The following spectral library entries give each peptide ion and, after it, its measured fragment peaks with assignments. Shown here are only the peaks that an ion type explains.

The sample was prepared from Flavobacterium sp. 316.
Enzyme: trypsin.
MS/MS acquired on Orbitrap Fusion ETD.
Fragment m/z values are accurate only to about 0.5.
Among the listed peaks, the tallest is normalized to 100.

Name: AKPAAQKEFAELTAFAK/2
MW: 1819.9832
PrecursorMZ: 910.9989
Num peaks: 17
129.13 100 y(1)-H2O
147.11 31 y(1)
183.21 17 b(2)-NH3
218.25 24 y(2)
280.18 14 b(3)-NH3
351.21 14 b(4)-NH3
365.29 23 y(3)
368.27 21 b(4)
436.32 19 y(4)
537.37 12 y(5)
650.46 13 y(6)
727.52 13 y(13)++
779.54 14 y(7)
811.50 45 y(15)++
997.60 18 y(9)
1126.64 11 y(10)
1254.75 19 y(11)
Conf.: 99%

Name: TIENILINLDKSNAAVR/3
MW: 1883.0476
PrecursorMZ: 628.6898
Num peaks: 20
175.20 9 y(1)
187.12 100 a(2)
215.23 21 b(2)
544.42 8 y(10)++
600.91 6 y(11)++
617.36 11 y(6)
618.36 5 y(6) M+1
657.47 11 y(12)++
745.52 9 y(7)
746.56 5 y(7) M+1
835.75 10 y(15)++
860.42 11 y(8)
861.42 7 y(8) M+1
973.65 7 y(9)
1070.61 4 y(10)-NH3
1087.50 20 y(10)
1088.60 15 y(10) M+1
1200.67 10 y(11)
1201.73 6 y(11) M+1
1313.70 4 y(12)
Conf.: 99%